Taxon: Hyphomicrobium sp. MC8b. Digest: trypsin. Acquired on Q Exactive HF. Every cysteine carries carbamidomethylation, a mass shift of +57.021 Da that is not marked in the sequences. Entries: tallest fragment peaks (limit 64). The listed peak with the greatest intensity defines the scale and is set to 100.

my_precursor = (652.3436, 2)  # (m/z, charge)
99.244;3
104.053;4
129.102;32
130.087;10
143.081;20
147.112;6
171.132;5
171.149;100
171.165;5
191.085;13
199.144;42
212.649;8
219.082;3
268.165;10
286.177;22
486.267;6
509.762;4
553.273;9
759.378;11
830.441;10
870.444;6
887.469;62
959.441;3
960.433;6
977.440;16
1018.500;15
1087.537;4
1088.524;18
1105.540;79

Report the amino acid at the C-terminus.
Lysine, K.

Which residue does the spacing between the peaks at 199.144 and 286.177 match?
Gap of 87.033 observed, consistent with residue mass 87.032 for serine (S).

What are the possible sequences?
VVSMGSTRPGANK
How sure: high

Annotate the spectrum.
147.11: y1, 486.27: y5, 830.44: y8, 887.47: y9, 1018.50: y10, 509.76: y10^2+, 1105.54: y11, 553.27: y11^2+, 199.14: b2, 286.18: b3, 129.10: y1-18, 130.09: y1-17, 870.44: y9-17, 1087.54: y11-18, 1088.52: y11-17, 268.17: b3-18, 171.15: a2, 191.09: internal-SM-28, 219.08: internal-SM, 104.05: imm(M)

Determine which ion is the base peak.
The signal at m/z 171.149 corresponds to a2, namely the first 2 residues (VV), charge 1+, minus CO.

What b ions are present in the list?
b2 and b3.

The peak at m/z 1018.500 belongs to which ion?
What appears at m/z 1018.500 is y10, namely the last 10 residues (MGSTRPGANK), charge 1+.